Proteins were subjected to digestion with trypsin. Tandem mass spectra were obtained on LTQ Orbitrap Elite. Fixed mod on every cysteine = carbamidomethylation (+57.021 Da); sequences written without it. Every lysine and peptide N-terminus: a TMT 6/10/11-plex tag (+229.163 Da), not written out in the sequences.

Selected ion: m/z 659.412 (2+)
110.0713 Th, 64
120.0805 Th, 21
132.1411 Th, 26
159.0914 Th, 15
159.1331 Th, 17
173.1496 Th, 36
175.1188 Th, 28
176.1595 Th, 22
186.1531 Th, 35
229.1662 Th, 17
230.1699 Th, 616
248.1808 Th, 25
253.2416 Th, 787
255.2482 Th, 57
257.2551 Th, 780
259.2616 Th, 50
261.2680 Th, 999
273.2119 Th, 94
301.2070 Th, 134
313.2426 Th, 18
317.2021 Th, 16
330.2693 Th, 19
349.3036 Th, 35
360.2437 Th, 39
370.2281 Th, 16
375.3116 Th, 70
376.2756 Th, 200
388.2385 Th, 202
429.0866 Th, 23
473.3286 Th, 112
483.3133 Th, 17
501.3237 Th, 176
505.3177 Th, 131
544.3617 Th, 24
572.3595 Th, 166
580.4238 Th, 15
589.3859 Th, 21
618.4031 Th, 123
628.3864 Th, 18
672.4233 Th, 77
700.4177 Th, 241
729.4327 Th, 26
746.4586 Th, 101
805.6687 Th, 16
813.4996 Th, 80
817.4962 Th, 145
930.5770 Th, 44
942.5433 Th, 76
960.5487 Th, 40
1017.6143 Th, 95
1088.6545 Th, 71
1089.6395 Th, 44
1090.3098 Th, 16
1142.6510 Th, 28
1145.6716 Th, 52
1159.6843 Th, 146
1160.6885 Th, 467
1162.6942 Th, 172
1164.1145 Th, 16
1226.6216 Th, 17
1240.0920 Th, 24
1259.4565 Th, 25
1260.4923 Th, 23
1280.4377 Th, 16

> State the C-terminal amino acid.
That is lysine (K).

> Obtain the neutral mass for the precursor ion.
(m/z − 1.00728) × 2 = 1316.809 Da.

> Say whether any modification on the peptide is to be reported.
No, none to report.

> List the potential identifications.
ASLAQLEK (prob. 99%)

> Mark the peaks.
230.1699 -> cleaved tag, 273.2119 -> a1, 301.2070 -> b1, 360.2437 -> a2, 370.2281 -> b2-H2O, 376.2756 -> y1, 388.2385 -> b2, 473.3286 -> a3, 483.3133 -> b3-H2O, 501.3237 -> b3, 505.3177 -> y2, 544.3617 -> a4, 572.3595 -> b4, 618.4031 -> y3, 672.4233 -> a5, 700.4177 -> b5, 729.4327 -> y4-NH3, 746.4586 -> y4, 813.4996 -> b6, 817.4962 -> y5, 930.5770 -> y6, 942.5433 -> b7, 1017.6143 -> y7

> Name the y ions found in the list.
y1, y2, y3, y4, y5, y6 and y7.

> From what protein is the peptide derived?
Formin-binding protein 1 (MGAL_10B045185, A0A8B6GB63), residues 141 to 148.

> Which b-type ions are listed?
b1, b2, b3, b4, b5, b6 and b7.

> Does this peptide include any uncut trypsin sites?
The peptide contains none.